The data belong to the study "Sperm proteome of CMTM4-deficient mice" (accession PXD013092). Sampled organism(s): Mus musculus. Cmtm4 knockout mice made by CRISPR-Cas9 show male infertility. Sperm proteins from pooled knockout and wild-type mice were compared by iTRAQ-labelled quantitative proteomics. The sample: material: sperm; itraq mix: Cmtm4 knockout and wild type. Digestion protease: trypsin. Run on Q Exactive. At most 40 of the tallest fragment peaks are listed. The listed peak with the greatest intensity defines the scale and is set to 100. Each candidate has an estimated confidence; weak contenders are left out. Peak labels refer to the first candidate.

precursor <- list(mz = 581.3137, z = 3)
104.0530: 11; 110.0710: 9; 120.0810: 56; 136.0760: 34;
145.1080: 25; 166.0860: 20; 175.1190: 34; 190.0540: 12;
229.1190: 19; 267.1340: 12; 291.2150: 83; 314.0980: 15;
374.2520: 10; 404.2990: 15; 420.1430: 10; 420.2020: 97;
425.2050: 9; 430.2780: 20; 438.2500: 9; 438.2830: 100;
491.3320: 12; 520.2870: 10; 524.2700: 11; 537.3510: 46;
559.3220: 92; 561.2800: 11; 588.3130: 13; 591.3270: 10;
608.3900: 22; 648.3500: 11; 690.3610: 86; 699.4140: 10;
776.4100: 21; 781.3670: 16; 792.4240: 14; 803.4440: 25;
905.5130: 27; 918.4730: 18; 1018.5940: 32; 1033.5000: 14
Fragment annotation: 291.2150 y1 +K(+144.10), 438.2830 y2 +F, 537.3510 y3 +V, 608.3900 y4 +A, 430.2780 b3 +(+144.10)-TLA, 559.3220 b4 +E, 690.3610 b5 +M, 803.4440 b6 +I, 918.4730 b7 +D, 1033.5000 b8 +D, 229.1190 internal-ID, 104.0530 immonium M, 120.0810 immonium F, 145.1080 intact tag
Best hit: (+144.10)-TLAEMIDDTAVFK(+144.10) (prob. 0.99)
Modified residues: an iTRAQ 4-plex tag on the N-terminus and an iTRAQ 4-plex tag on K13
Mass error: -1.1 ppm
Cleavages seen: 10 of 12
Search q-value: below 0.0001
Order taken from the database: T1-A3